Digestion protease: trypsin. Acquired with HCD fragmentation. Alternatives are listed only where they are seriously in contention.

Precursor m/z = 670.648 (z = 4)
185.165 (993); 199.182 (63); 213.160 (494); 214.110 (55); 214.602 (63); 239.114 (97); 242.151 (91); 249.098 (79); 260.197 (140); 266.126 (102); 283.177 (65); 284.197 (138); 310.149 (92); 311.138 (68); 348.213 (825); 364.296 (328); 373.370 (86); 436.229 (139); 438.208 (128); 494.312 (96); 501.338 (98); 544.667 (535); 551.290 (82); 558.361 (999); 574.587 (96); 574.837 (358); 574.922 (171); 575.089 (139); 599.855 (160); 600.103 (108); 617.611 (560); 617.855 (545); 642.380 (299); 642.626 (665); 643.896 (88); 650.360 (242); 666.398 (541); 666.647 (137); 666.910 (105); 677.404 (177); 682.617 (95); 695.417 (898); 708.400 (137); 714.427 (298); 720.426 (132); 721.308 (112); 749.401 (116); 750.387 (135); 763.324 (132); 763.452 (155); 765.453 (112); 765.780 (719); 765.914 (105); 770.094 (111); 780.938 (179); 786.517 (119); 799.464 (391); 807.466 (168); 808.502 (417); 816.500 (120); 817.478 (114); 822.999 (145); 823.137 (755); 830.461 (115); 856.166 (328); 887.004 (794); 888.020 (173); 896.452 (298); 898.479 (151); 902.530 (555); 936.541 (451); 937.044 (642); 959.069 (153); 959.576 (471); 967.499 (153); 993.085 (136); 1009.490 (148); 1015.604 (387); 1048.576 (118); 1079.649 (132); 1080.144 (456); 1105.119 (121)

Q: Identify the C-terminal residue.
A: Lysine [K].

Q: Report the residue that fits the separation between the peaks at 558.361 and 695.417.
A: The residue mass of histidine (H) is 137.059, which matches the gap of 137.056.

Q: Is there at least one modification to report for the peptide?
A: No, none to report.

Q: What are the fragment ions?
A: {"a2": 185.17, "b2": 213.16, "int TH": 239.11, "int QL": 242.15, "y2": 260.20, "int HQ": 266.13, "b3": 284.20, "int ATH": 310.15, "y6^2": 348.21, "int HGLQ": 436.23, "int ATHQ": 438.21, "y4": 501.34, "y14^3": 544.67, "y5": 558.36, "y22^4": 617.61, "y23^4": 642.38, "y23^4 iso1": 642.63, "b6": 650.36, "p-17^4": 666.40, "p-17^4 iso1": 666.65, "y18^3": 677.40, "y6": 695.42, "b7": 763.45, "y20^3": 765.78, "y21^3": 799.46, "b22^3": 807.47, "y7": 808.50, "y14^2": 816.50, "y22^3": 823.14, "y23^3": 856.17, "b16^2": 887.00, "y16^2": 902.53, "b17^2": 936.54, "b17^2 iso1": 937.04, "y17^2": 959.07, "b18^2": 993.09, "y18^2": 1015.60, "b10": 1048.58, "y19^2": 1079.65}

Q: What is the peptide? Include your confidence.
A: IVATHQLLGDVQRVIEVLHGLQLK
Posterior probability: 0.99